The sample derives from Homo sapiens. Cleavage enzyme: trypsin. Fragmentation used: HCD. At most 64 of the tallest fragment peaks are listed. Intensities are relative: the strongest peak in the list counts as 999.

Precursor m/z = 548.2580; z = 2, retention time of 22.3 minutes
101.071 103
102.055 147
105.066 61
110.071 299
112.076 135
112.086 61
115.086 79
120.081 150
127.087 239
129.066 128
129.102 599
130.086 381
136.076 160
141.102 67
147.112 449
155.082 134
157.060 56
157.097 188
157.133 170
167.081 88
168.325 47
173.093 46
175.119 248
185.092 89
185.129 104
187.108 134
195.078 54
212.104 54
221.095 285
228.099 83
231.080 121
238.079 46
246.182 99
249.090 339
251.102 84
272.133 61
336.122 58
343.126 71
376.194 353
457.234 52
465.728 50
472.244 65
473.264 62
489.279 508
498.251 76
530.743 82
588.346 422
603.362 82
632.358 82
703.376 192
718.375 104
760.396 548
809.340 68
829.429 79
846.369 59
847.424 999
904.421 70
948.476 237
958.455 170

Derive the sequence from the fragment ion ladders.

A neutral mass of 1094.501 Da follows from the precursor at m/z 548.2580 with charge 2+.

y ions in order from the C-terminus, measured from water plus a proton (19.018):
y1 175.119: +156.101 = R
y3 376.194: +201.075 = a gap, perhaps N + S
y4 489.279: +113.085 = L/I
y5 588.346: +99.067 = V
y6 703.376: +115.030 = D
y7 760.396: +57.020 = G
y8 847.424: +87.028 = S
y9 948.476: +101.052 = T
MH+ exceeds the last y ion by 147.03, corresponding to M(+15.99)

b series, read from the N-terminus, beginning at a proton (1.007):
b2 249.090: +248.083 = a gap, perhaps M(+15.99) + T
b3 336.122: +87.032 = S

So far the sequence reads M[+15.9949]TSGDVL<201.075>R, with masses in place of the unread parts. Any L could be I.

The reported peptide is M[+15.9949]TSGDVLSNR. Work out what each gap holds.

Gap 201.075 -> SN (201.075)
Whole peptide: calculated 1094.503 Da, measured 1094.501.

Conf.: confident
Peaks accounted for:
847.424: y8
760.396: y7
489.279: y4
588.346: y5
376.194: y3
249.090: b2
221.095: a2
175.119: y1
948.476: y9
703.376: y6
231.080: b2-18
185.092: b2-64
272.133: y2-17
112.086: immonium R-17
336.122: b3